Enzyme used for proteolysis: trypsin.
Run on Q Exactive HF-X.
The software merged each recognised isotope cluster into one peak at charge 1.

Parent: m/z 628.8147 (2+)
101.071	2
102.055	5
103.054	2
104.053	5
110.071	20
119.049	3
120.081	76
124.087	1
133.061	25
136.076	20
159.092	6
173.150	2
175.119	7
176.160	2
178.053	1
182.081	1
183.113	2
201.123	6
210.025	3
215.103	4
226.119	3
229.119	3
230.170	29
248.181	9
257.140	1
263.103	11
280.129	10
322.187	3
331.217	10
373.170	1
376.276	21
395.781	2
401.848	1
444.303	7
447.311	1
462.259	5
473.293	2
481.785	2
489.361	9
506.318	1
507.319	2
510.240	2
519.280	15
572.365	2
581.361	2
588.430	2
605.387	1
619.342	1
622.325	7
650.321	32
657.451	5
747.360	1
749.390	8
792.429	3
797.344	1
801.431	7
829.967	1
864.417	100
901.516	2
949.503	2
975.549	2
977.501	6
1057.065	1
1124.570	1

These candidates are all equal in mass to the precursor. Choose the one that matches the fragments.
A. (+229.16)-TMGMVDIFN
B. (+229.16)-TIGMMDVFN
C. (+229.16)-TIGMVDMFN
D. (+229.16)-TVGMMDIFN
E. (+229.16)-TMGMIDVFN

Answer: A

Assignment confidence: 99%
Identified fragments: imm M at 104.053; imm F at 120.081; y1 at 133.061; DI-CO internal at 201.123; VD internal at 215.103; DI internal at 229.119; cleaved tag at 230.170; y2-NH3 at 263.103; y2 at 280.129; b1 at 331.217; b2 at 462.259; b3 at 519.280; a4 at 622.325; b4 at 650.321; b5 at 749.390; b6 at 864.417; a7 at 949.503; b7 at 977.501; b8 at 1124.570